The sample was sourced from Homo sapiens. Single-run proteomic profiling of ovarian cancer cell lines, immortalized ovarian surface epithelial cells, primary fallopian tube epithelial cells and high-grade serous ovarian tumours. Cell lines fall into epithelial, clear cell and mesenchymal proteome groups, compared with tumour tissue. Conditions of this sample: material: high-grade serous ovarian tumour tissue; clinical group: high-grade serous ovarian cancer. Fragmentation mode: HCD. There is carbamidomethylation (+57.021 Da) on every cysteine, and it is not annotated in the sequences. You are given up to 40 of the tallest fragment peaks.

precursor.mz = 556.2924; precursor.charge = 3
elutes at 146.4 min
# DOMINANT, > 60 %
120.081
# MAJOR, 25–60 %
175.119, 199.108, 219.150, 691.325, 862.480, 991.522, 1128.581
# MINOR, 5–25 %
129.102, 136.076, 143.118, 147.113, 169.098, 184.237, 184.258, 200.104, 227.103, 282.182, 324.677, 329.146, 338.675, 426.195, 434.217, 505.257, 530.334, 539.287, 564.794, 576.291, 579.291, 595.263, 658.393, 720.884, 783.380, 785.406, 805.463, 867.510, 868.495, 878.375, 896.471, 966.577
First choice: PEAQIHEGFQELLR
Confidence in the match: very strong
Modifications: none; Monoisotopic mass: 1665.8475 Da; Mass error: +4.7 ppm; Protein match: Alpha-1-antitrypsin (SERPINA1, P01009); Protein's organism: Homo sapiens; Stretches of unproven order: A3-Q4, E11-L13
Annotated peaks: y(1) at 175.119 | y(4) at 530.334 | y(5) at 658.393 | y(6) at 805.463 | y(7) at 862.480 | y(8) at 991.522 | y(9) at 1128.581 | y(9)++ at 564.794 | y(12)++ at 720.884 | y(13)++ at 785.406 | b(2) at 227.103 | b(4) at 426.195 | b(5) at 539.287 | b(6)++ at 338.675 | a(2) at 199.108 | internal AQ at 200.104 | internal EAQ at 329.146 | imm F at 120.081